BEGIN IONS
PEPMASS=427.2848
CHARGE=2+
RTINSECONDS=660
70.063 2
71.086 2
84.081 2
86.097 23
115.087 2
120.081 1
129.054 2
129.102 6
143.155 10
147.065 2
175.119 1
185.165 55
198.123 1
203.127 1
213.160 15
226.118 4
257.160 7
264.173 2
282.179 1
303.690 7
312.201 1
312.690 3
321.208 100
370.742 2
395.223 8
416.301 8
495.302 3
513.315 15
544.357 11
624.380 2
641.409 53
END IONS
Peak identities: 84.081 = K-NH3 immonium, 86.097 = L/I immonium, 129.102 = y1-H2O, 185.165 = a2, 198.123 = internal-PQ-CO, 213.160 = b2, 226.118 = internal-PQ, 321.208 = y5²⁺, 370.742 = y6²⁺, 416.301 = y3, 495.302 = internal-PQLR, 544.357 = y4, 624.380 = y5-NH3, 641.409 = y5
Peptide: LVPQLRK
Confidence in the match: 98%
Modifications: none | Molecular formula: C39H72N12O9 | Calculated mass: 852.5545 Da | Backbone bonds with an ion: 4 of 6 | From protein: Activator of Hsp90 ATPase AHSA1-like N-terminal domain-containing protein (SMACR_00671, A0A8S8ZWQ8) | Taxon: Sordaria macrospora | Precursor neutral mass: 852.555 Da

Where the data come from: Sample: Sordaria macrospora. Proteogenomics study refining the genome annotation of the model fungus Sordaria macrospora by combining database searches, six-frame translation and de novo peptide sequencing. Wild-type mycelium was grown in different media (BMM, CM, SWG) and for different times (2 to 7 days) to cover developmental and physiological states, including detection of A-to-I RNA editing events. The digesting enzyme was trypsin.